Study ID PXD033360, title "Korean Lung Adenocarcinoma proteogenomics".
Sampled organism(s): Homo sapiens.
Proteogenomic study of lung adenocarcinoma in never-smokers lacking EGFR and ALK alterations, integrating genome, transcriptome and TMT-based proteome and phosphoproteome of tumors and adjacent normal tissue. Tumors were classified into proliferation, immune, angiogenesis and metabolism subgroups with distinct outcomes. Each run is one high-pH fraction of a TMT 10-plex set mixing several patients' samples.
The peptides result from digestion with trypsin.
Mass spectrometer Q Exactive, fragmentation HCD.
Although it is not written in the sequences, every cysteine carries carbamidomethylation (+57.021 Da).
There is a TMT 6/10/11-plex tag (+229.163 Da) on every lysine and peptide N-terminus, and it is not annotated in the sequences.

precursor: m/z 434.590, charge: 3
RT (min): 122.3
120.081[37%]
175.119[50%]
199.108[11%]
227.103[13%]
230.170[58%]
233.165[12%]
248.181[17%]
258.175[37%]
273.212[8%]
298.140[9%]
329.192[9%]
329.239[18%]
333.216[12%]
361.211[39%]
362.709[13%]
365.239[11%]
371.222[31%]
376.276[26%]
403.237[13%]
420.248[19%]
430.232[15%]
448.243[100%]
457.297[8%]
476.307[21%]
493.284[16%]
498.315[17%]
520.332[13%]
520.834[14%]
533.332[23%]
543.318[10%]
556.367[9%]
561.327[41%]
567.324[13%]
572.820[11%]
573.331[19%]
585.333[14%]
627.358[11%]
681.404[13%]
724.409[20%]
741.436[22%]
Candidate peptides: {"MSIPEALRR": 0.99}
Chemical formula: C53[13C]4H101N16[15N]O15S | Calculated monoisotopic mass: 1300.7488 Da | Backbone bonds with an ion: 5 of 8 | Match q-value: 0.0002 | From protein: Epiplakin (EPPK1, P58107) | Position in protein: 1585-1593
Fragment matches: 175.119 (y(1)+ +R) | 258.175 (y(4)++ +ALR) | 741.436 (y(6)+ +PE) | 371.222 (y(6)++) | 361.211 (b(1)+ +M) | 448.243 (b(2)+ +S) | 561.327 (b(3)+ +I) | 498.315 (y(4)-NH3+) | 627.358 (y(5)-NH3+) | 724.409 (y(6)-NH3+) | 362.709 (y(6)-NH3++) | 430.232 (b(2)-H2O+) | 543.318 (b(3)-H2O+) | 333.216 (a(1)+) | 420.248 (a(2)+) | 533.332 (a(3)+) | 199.108 (int. PE-CO) | 227.103 (int. PE) | 298.140 (int. PEA) | 567.324 (int. PEALR) | 230.170 (intact tag)